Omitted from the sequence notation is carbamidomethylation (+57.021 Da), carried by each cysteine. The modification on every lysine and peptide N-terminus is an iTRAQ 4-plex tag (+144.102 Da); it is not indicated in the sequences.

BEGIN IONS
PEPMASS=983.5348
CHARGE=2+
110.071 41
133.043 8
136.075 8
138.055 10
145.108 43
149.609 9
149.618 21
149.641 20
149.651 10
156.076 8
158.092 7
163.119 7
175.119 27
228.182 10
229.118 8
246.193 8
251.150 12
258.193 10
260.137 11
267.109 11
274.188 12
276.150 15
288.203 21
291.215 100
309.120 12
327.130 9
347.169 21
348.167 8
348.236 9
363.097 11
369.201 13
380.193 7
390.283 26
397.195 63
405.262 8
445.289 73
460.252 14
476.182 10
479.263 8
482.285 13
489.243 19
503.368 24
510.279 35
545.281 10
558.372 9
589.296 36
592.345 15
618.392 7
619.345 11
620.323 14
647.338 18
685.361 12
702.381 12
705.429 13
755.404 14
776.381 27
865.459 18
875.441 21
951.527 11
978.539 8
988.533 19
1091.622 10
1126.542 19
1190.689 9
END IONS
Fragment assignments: y1 291.215, b2 397.195, cleaved tag 145.108, H immonium 110.071, b3 510.279, b5 776.381, y2 390.283, y3 503.368, b6 875.441, b7 988.533, y6 865.459, b4 647.338, a3 482.285, a2 369.201, y5 705.429, internal-HL 251.150, y1-17 274.188, a4 619.345, internal-HE 267.109, b1 260.137, internal-CSD 363.097, y8 1091.622, internal-LCSD 476.182, y9 1190.689, y7 978.539, C(cam) immonium 133.043, internal-LHEV 479.263, internal-EV 229.118, y4 618.392, internal-LHE 380.193
Proposed peptide: DHLHEVLLCSDLVK (99%)
Mods: only the fixed ones
Chemical formula: C81[13C]6H144N22[15N]2O25S
Calculated mass: 1965.0597 Da
Precursor mass error: -2.4 ppm
Explained intensity: 54%

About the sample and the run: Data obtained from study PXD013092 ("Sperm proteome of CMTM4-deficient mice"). The material is from Mus musculus. Enzyme used for proteolysis: trypsin. Source instrument: Q Exactive.